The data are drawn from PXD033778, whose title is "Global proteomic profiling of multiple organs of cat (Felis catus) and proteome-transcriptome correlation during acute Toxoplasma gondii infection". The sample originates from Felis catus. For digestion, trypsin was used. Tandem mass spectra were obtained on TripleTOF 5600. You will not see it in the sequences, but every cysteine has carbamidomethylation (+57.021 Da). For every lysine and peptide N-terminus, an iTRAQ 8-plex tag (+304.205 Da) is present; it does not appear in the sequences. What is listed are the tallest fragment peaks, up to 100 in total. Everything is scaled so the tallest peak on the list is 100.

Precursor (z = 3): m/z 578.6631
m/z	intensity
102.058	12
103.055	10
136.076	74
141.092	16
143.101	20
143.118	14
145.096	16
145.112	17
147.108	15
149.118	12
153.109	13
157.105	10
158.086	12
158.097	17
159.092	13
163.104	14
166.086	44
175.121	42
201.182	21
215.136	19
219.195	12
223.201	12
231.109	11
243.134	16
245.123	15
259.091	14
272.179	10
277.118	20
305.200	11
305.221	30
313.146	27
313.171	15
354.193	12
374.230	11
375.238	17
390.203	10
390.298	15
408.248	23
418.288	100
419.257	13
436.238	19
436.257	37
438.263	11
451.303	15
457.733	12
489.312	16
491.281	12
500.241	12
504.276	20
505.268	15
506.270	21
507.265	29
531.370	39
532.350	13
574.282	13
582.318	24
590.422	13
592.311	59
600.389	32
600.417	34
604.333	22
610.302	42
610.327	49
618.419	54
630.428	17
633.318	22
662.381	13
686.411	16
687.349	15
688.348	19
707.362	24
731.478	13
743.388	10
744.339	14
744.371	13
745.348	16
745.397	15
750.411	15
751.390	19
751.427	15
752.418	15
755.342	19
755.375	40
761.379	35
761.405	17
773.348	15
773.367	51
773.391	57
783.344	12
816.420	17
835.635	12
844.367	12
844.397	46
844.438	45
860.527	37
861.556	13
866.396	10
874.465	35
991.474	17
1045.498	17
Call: LLSLELQEELSR
Confidence: 0.99
Modified residues: only the fixed ones | Elemental formula: C69[13C]7H132N19[15N]O25 | Monoisotopic mass: 1732.9878 Da | Precursor mass error: -11.7 ppm | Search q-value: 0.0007 | Protein's organism: Felis catus
Annotated peaks: y1 (175.121), y2-NH3 (245.123), y3 (375.238), a1 (390.298), y4 (504.276), b2 (531.370), a3 (590.422), b3 (618.419), y5 (633.318), y6-NH3 (744.339), y6 (761.379), b5 (860.527), y7 (874.465)